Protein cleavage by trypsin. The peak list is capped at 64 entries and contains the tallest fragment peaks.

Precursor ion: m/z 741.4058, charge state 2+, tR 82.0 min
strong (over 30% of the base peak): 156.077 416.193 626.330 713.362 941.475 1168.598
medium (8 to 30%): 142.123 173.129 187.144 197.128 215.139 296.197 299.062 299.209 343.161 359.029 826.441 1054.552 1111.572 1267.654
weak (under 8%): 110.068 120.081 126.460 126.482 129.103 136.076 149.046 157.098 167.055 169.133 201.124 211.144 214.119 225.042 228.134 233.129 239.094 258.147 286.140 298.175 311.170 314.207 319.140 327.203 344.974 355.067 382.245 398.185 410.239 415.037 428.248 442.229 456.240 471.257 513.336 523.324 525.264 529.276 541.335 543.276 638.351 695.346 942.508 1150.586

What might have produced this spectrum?
LTVGGLDLSPLPYH - 99%

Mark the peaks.
416.193 = y3, 626.330 = y5, 1168.598 = y11, 156.077 = y1, 941.475 = y8, 713.362 = y6, 197.128 = b2-H2O, 215.139 = b2, 1111.572 = y10, 187.144 = a2, 1267.654 = y12, 826.441 = y7, 296.197 = b3-H2O, 173.129 = internal TV-CO, 1054.552 = y9, 343.161 = internal GGLD, 410.239 = b5-H2O, 201.124 = internal TV, 319.140 = y2, 638.351 = b7-H2O, 110.068 = Imm-H, 428.248 = b5, 214.119 = internal VGG, 1150.586 = y11-H2O, 471.257 = internal PLPY, 228.134 = internal GGL, 529.276 = y4, 314.207 = b3, 298.175 = internal LSP, 129.103 = internal VG-CO, 286.140 = internal GLD, 513.336 = a6, 541.335 = b6, 523.324 = b6-H2O, 695.346 = y6-H2O, 136.076 = Imm-Y, 327.203 = internal VGGL, 157.098 = internal VG, 211.144 = internal PL

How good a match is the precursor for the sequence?
The calculated value is m/z 741.4036, and the resulting error is +3.0 ppm.

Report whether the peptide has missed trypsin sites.
Count: 0.

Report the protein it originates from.
CN hydrolase domain-containing protein (SMACR_04139, A0A8S8ZP07), residues 477 to 490.

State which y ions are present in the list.
y1, y2, y3, y4, y5, y6, y7, y8, y9, y10, y11 and y12.